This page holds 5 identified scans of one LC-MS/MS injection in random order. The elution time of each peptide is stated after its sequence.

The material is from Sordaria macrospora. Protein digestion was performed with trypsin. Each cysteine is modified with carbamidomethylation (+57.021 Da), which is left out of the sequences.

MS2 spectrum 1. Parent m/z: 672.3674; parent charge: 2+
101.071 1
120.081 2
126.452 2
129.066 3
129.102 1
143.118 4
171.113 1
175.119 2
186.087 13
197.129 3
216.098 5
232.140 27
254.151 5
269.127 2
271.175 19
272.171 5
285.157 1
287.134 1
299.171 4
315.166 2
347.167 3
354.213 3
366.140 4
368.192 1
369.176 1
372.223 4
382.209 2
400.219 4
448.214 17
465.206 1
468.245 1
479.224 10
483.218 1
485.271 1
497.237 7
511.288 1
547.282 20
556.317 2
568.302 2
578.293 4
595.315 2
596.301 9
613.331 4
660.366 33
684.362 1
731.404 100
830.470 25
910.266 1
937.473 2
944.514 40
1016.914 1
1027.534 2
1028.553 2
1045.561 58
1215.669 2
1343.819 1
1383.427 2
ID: GAGLTNVALVTDGR (prob. 0.99)
Peak annotations:
m/z 101.071: a2
m/z 129.066: b2
m/z 143.118: internal-GL-CO
m/z 171.113: internal-GL
m/z 175.119: y1
m/z 186.087: b3
m/z 216.098: internal-TN
m/z 232.140: y2
m/z 271.175: a4
m/z 285.157: internal-NVA
m/z 299.171: b4
m/z 315.166: internal-TNV
m/z 347.167: y3
m/z 372.223: a5
m/z 382.209: b5-H2O
m/z 400.219: b5
m/z 448.214: y4
m/z 497.237: b6-NH3
m/z 547.282: y5
m/z 595.315: b7-H2O
m/z 596.301: b7-NH3
m/z 613.331: b7
m/z 660.366: y6
m/z 684.362: b8
m/z 731.404: y7
m/z 830.470: y8
m/z 944.514: y9
m/z 1045.561: y10
m/z 1215.669: y12
Retention time: 48.0 min

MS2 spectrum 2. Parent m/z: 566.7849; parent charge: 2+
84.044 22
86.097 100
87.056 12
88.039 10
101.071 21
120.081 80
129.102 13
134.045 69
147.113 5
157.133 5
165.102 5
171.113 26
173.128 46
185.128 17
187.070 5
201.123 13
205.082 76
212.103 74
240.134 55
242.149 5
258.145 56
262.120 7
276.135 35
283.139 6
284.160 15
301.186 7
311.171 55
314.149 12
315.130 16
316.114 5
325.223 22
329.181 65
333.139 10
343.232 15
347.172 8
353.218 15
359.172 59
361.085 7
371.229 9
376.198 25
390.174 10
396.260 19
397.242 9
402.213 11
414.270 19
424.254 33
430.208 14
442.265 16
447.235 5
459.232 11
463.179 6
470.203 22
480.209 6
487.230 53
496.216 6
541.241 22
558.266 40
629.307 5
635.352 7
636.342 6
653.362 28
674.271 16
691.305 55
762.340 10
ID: LGSIAPNFQAD (prob. 0.99)
Peak annotations:
m/z 84.044: immonium Q-NH3
m/z 86.097: immonium L/I
m/z 87.056: immonium N
m/z 88.039: immonium D
m/z 101.071: immonium Q
m/z 120.081: immonium F
m/z 134.045: y1
m/z 157.133: internal-IA-CO
m/z 171.113: b2
m/z 173.128: internal-SI-CO
m/z 185.128: internal-IA
m/z 187.070: y2-H2O
m/z 201.123: internal-SI
m/z 205.082: y2
m/z 212.103: internal-PN
m/z 240.134: b3-H2O
m/z 258.145: b3
m/z 262.120: internal-NF
m/z 276.135: internal-FQ
m/z 283.139: internal-APN
m/z 315.130: y3-H2O
m/z 316.114: y3-NH3
m/z 329.181: internal-GSIA
m/z 333.139: y3
m/z 343.232: a4
m/z 347.172: internal-FQA
m/z 353.218: b4-H2O
m/z 359.172: internal-PNF
m/z 371.229: b4
m/z 414.270: a5
m/z 424.254: b5-H2O
m/z 430.208: internal-APNF
m/z 442.265: b5
m/z 463.179: y4-NH3
m/z 480.209: y4
m/z 487.230: internal-PNFQ
m/z 558.266: p-NH3 2+
m/z 635.352: b7-H2O
m/z 653.362: b7
m/z 691.305: y6
m/z 762.340: y7
Retention time: 58.2 min

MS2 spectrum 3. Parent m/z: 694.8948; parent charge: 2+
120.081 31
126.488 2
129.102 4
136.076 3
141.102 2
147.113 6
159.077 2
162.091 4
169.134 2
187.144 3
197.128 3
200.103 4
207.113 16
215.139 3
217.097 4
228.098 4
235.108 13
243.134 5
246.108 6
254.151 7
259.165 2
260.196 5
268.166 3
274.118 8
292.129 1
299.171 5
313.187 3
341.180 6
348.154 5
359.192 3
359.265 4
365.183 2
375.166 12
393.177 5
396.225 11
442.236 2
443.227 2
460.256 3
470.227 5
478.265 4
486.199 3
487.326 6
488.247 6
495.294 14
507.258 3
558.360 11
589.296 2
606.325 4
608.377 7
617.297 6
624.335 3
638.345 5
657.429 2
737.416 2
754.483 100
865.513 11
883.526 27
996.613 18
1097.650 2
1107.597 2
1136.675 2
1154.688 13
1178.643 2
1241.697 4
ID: FSGTLEPVAQVLK (prob. 0.99)
Peak annotations:
m/z 120.081: immonium F
m/z 129.102: y1-H2O
m/z 147.113: y1
m/z 159.077: internal-GT
m/z 169.134: internal-PV-CO
m/z 187.144: internal-TL-CO
m/z 197.128: internal-PV
m/z 200.103: internal-AQ
m/z 207.113: a2
m/z 215.139: internal-TL
m/z 217.097: b2-H2O
m/z 228.098: internal-SGT-H2O
m/z 235.108: b2
m/z 243.134: internal-LE
m/z 246.108: internal-SGT
m/z 260.196: y2
m/z 268.166: internal-PVA
m/z 274.118: b3-H2O
m/z 292.129: b3
m/z 299.171: internal-VAQ
m/z 359.192: internal-SGTL
m/z 359.265: y3
m/z 365.183: a4
m/z 375.166: b4-H2O
m/z 393.177: b4
m/z 396.225: internal-PVAQ
m/z 487.326: y4
m/z 488.247: b5-H2O
m/z 495.294: internal-PVAQV
m/z 558.360: y5
m/z 608.377: internal-PVAQVL
m/z 617.297: b6-H2O
m/z 657.429: y6
m/z 754.483: y7
m/z 865.513: y8-H2O
m/z 883.526: y8
m/z 996.613: y9
m/z 1097.650: y10
m/z 1136.675: y11-H2O
m/z 1154.688: y11
m/z 1241.697: y12
Retention time: 61.0 min

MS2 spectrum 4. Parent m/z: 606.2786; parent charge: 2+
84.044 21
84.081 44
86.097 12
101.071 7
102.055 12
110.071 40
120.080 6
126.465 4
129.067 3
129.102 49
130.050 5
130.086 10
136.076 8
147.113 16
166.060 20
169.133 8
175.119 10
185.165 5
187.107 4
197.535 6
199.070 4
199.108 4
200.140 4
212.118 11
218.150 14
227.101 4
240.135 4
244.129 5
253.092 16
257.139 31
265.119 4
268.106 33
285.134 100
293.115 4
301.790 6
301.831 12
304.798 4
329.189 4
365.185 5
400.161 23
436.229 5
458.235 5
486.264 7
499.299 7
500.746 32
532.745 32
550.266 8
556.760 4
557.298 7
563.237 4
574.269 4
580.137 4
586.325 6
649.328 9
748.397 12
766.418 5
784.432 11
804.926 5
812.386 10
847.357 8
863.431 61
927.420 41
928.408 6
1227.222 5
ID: FHDYVNAM[Oxidation]AK (prob. 0.99)
Peak annotations:
m/z 84.081: immonium K-NH3
m/z 110.071: immonium H
m/z 120.080: immonium F
m/z 129.102: y1-H2O
m/z 130.086: y1-NH3
m/z 136.076: immonium Y
m/z 147.113: y1
m/z 200.140: y2-H2O
m/z 218.150: y2
m/z 253.092: internal-HD
m/z 257.139: a2
m/z 285.134: b2
m/z 365.185: y3
m/z 400.161: b3
m/z 436.229: y4
m/z 486.264: y5-CH4SO
m/z 500.746: y9-CH4SO 2+
m/z 532.745: y9 2+
m/z 550.266: y5
m/z 649.328: y6
m/z 748.397: y7-CH4SO
m/z 812.386: y7
m/z 863.431: y8-CH4SO
m/z 927.420: y8
Retention time: 13.6 min

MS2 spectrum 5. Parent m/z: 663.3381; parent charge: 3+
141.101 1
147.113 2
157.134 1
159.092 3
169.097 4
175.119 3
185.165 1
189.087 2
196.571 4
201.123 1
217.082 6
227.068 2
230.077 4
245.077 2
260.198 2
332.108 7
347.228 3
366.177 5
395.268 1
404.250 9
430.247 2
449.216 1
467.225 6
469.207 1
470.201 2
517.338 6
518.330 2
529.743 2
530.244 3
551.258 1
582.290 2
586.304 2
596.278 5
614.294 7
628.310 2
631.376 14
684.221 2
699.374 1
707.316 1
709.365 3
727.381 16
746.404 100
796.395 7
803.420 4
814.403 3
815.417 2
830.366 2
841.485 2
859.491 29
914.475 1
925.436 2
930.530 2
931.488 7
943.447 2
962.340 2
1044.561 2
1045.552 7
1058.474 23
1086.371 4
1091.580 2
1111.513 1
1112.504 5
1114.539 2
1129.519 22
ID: VEHTFLSEDAIN[Deamidated]NLGSLK (prob. 0.95) or VEHTFLSEDAINN[Deamidated]LGSLK (prob. 0.05)
Same sequence; the site is what is uncertain.
Peak annotations (best match):
m/z 147.113: y1
m/z 189.087: internal-SE-CO
m/z 201.123: a2
m/z 217.082: internal-SE
m/z 227.068: internal-ED-H2O
m/z 230.077: internal-N[Deamidated]N
m/z 245.077: internal-ED
m/z 260.198: y2
m/z 332.108: internal-SED
m/z 347.228: y3
m/z 366.177: b3
m/z 404.250: y4
m/z 430.247: y8 2+
m/z 449.216: b4-H2O
m/z 467.225: b4
m/z 517.338: y5
m/z 529.743: b9 2+
m/z 596.278: b5-H2O
m/z 614.294: b5
m/z 631.376: y6
m/z 709.365: b6-H2O
m/z 727.381: b6
m/z 746.404: y7
m/z 796.395: b7-H2O
m/z 814.403: b7
m/z 841.485: y8-H2O
m/z 859.491: y8
m/z 925.436: b8-H2O
m/z 930.530: y9
m/z 943.447: b8
m/z 1045.552: y10
m/z 1058.474: b9
m/z 1111.513: b10-H2O
m/z 1129.519: b10
Retention time: 57.6 min